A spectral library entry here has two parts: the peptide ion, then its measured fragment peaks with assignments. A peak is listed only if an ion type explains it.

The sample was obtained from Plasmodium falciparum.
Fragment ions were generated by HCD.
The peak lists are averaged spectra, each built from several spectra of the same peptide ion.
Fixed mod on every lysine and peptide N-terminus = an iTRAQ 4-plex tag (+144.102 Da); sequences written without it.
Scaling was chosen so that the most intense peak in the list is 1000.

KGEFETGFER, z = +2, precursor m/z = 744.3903
- (145.11,621) (intact tag)
- (158.09,115) (y1-17)
- (175.12,1000) (y1)
- (287.14,113) (y2-17)
- (440.25,99) (b5^2)
- (519.28,283) (b7^2)
- (603.37,276) (b3)
- (609.30,500) (y5)
- (735.38,414) (prec-18^2)
- (750.44,165) (b4)
- (879.49,307) (b5)
- (885.41,311) (y7)
- (1037.56,165) (b7)
- (1071.48,800) (y9)
- (1156.63,105) (a8)
- (1184.62,103) (b8)
- (1313.67,118) (b9)
Probability: 99%

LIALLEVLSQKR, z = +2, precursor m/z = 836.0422
- (145.11,520) (intact tag)
- (175.12,213) (y1)
- (201.12,105) (int. LS)
- (215.14,94) (int. LE-28)
- (227.18,57) (int. LL)
- (229.12,65) (int. EV)
- (230.20,281) (a1)
- (243.13,104) (int. LE)
- (258.19,781) (b1)
- (343.28,75) (a2)
- (371.28,452) (b2)
- (414.32,88) (a3)
- (447.31,552) (y2)
- (488.30,57) (int. SQK)
- (527.40,145) (a4)
- (555.40,1000) (b4)
- (557.35,62) (y3-18)
- (558.34,176) (y3-17)
- (575.36,161) (y3)
- (645.35,60) (y4-17)
- (662.40,842) (y4)
- (668.48,306) (b5)
- (748.99,81) (b11^2)
- (775.48,585) (y5)
- (797.53,496) (b6)
- (874.55,445) (y6)
- (896.60,190) (b7)
- (985.58,63) (y7-18)
- (1003.59,489) (y7)
- (1116.68,423) (y8)
- (1229.76,214) (y9)
- (1300.80,208) (y10)
- (1301.80,212) (y10 iso1)
Probability: 99%

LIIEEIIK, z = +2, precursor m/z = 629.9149
- (145.11,315) (intact tag)
- (230.20,59) (a1)
- (258.19,143) (b1)
- (291.21,1000) (y1)
- (371.28,142) (b2)
- (404.30,654) (y2)
- (456.37,65) (a3)
- (484.36,130) (b3)
- (517.38,348) (y3)
- (613.41,227) (b4)
- (646.43,278) (y4)
- (757.46,75) (y5-18)
- (775.47,295) (y5)
- (855.53,70) (b6)
- (888.55,300) (y6)
- (1001.64,115) (y7)
Probability: 99%

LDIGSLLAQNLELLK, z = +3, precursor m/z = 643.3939
- (137.60,51) (y1-17^2)
- (200.10,184) (int. AQ)
- (243.11,51) (int. QN)
- (243.13,53) (int. LE)
- (291.21,280) (y1)
- (404.30,431) (y2)
- (428.77,318) (y6-17^2)
- (486.30,90) (b3)
- (492.30,54) (y7-18^2)
- (517.38,459) (y3)
- (528.31,89) (y8-17^2)
- (612.35,111) (b5-18)
- (628.41,63) (y4-18)
- (630.36,324) (b5)
- (646.42,808) (y4)
- (725.43,312) (b6-18)
- (743.44,1000) (b6)
- (759.51,268) (y5)
- (856.53,790) (b7)
- (873.55,354) (y6)
- (927.56,355) (b8)
- (984.59,73) (y7-17)
- (1001.61,99) (y7)
- (1055.62,277) (b9)
- (1072.65,103) (y8)
- (1169.67,125) (b10)
Probability: 99%

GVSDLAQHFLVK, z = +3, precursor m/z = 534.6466
- (110.07,988) (Imm-H)
- (145.11,141) (intact tag)
- (202.13,70) (b1)
- (233.17,49) (int. FL-28)
- (257.14,96) (int. HF-28)
- (261.16,56) (int. FL)
- (273.21,57) (a2)
- (274.19,38) (y1-17)
- (285.14,131) (int. HF)
- (291.22,991) (y1)
- (301.20,109) (b2)
- (370.22,61) (b3-18)
- (388.23,63) (b3)
- (390.28,687) (y2)
- (394.25,209) (y5^2)
- (398.22,38) (int. HFL)
- (468.24,62) (b8-17^2)
- (476.75,265) (b8^2)
- (485.25,59) (b4-18)
- (503.26,1000) (b4)
- (503.37,751) (y3)
- (528.98,75) (prec-17^3)
- (550.29,125) (b9^2)
- (588.35,52) (a5)
- (606.83,59) (b10^2)
- (616.34,560) (b5)
- (650.44,693) (y4)
- (687.38,482) (b6)
- (815.44,485) (b7)
Probability: 99%